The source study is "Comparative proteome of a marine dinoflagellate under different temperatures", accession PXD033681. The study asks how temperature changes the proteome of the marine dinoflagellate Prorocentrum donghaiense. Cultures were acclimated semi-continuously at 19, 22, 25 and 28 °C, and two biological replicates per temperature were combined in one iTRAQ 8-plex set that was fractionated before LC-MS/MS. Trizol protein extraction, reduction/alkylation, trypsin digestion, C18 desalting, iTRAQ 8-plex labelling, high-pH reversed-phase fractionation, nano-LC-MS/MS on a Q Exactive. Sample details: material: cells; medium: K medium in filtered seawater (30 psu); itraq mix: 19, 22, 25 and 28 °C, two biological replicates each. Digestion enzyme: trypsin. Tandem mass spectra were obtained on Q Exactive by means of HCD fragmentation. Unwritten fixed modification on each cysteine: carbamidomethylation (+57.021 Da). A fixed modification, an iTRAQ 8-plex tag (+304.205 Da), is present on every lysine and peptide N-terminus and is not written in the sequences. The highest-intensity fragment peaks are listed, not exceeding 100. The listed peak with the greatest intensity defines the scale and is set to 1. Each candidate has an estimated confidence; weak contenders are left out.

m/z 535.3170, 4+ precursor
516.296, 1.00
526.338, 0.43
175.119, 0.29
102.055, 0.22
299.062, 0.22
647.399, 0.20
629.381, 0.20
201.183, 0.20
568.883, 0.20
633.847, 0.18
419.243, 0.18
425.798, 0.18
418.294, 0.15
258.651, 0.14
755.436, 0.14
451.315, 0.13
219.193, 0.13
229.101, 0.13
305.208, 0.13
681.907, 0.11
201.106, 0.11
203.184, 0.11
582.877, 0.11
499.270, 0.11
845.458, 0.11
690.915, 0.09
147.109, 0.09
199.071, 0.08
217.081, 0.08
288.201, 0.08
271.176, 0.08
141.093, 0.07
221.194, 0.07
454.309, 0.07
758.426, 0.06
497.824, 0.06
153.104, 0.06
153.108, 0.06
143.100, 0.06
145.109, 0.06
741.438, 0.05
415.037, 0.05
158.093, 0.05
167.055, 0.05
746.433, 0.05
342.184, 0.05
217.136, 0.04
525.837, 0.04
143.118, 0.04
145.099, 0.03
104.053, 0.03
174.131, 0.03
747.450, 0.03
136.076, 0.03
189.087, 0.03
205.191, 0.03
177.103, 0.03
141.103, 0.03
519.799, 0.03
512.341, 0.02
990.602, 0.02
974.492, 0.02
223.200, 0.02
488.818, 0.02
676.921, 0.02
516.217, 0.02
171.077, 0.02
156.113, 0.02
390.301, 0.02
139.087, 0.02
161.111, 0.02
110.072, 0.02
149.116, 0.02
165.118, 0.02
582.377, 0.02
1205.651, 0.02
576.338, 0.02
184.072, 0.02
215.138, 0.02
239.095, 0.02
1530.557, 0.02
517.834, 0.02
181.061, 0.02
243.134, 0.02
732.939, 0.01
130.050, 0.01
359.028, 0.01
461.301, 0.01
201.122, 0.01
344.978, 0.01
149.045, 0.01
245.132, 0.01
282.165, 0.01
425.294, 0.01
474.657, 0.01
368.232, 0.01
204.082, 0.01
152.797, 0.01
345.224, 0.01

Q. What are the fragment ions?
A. y1 +R = 175.119 | y2 +L = 288.201 | y3 +M = 419.243 | y4 +P = 516.296 | y4^2+ = 258.651 | y5 +L = 629.381 | y6 +E = 758.426 | y7 +S = 845.458 | y8 +E = 974.492 | b1 +L = 418.294 | b2^2+ +K = 425.798 | b3^2+ +G = 454.309 | b4^2+ +S = 497.824 | b5^2+ +G = 526.338 | b6^2+ +L = 582.877 | b7^2+ +E = 647.399 | b8^2+ +S = 690.915 | b9^2+ +E = 755.436 | y1-NH3 = 158.093 | y2-NH3 = 271.176 | y4-NH3 = 499.270 | b4-H2O^2+ = 488.818 | b8-H2O^2+ = 681.907 | b9-H2O^2+ = 746.433 | a1 = 390.301 | int ES-CO = 189.087 | int ES-H2O = 199.071 | int PM-CO = 201.106 | int LE-CO = 215.138 | int ES = 217.081 | int ML-CO = 217.136 | int PM = 229.101 | int LE = 243.134 | int ML = 245.132 | int LPM = 342.184 | E immonium = 102.055 | M immonium = 104.053 | intact tag = 305.208

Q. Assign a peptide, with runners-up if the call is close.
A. LKGSGLESELPMLR 99%

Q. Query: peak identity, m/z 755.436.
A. m/z: 755.436 | Ion: b9^2+ | Description: the first 9 residues (LKGSGLESE), charge 2+

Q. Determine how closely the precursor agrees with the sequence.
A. The mass error is -0.1 ppm, as the calculated m/z is 535.3170.

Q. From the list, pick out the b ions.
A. b1, b2, b3, b4, b5, b6, b7, b8 and b9.

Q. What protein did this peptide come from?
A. F-ATPase gamma subunit (PCOR1329_LOCUS25921, A0ABN9S2D6, Prorocentrum cordatum), residues 197 to 210; the same sequence is also encoded elsewhere (other genes: 7).